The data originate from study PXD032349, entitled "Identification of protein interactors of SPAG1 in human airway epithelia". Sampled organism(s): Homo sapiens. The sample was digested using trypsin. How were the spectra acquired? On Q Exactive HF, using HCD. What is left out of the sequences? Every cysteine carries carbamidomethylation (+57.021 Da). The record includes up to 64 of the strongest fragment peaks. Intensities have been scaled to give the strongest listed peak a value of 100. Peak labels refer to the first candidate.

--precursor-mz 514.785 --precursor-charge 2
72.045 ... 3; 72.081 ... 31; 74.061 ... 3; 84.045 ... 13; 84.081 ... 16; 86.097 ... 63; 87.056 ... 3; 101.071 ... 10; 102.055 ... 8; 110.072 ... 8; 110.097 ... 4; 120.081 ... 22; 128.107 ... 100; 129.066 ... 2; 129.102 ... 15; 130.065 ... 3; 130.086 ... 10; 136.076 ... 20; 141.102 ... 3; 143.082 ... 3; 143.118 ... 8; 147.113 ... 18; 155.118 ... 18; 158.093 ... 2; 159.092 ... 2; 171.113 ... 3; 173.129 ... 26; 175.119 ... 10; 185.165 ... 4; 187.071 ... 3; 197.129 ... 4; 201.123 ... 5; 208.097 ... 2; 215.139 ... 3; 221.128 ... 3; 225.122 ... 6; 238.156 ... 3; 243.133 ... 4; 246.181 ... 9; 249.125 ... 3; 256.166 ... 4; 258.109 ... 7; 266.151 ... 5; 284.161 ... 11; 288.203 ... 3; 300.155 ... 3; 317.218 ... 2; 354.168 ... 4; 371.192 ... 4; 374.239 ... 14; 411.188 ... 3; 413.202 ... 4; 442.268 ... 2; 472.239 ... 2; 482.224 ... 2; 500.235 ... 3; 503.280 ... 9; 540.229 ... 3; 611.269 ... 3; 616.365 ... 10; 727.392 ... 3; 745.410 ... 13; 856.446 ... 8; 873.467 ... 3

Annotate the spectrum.
147.113 y1 +K; 246.181 y2 +V; 317.218 y3 +A; 374.239 y4 +G; 503.280 y5 +E; 616.365 y6 +L; 745.410 y7 +E; 873.467 y8 +Q; 284.161 b2 +[+42.0106]-LQ; 413.202 b3 +E; 129.102 y1-H2O; 130.086 y1-NH3; 727.392 y7-H2O; 856.446 y8-NH3; 266.151 b2-H2O; 128.107 a1; 256.166 a2; 129.066 internal GA; 143.118 internal AV-CO; 171.113 internal AV; 187.071 internal EG; 215.139 internal EL-CO; 225.122 internal EL-H2O; 243.133 internal EL; 258.109 internal QE; 300.155 internal LEG; 371.192 internal QEL; 500.235 internal QELE; 72.081 imm. V; 84.045 imm. E-H2O; 84.081 imm. K-NH3; 86.097 imm. L/I; 101.071 imm. Q; 102.055 imm. E

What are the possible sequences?
[+42.0106]-LQELEGAVK
Certainty: probable

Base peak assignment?
That's a1 at m/z 128.107, in other words the first residue (L), charge 1+, minus CO.

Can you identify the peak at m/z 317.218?
mz=317.218; ion=y3; description=the last 3 residues (AVK), charge 1+

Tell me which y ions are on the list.
y1, y2, y3, y4, y5, y6, y7 and y8.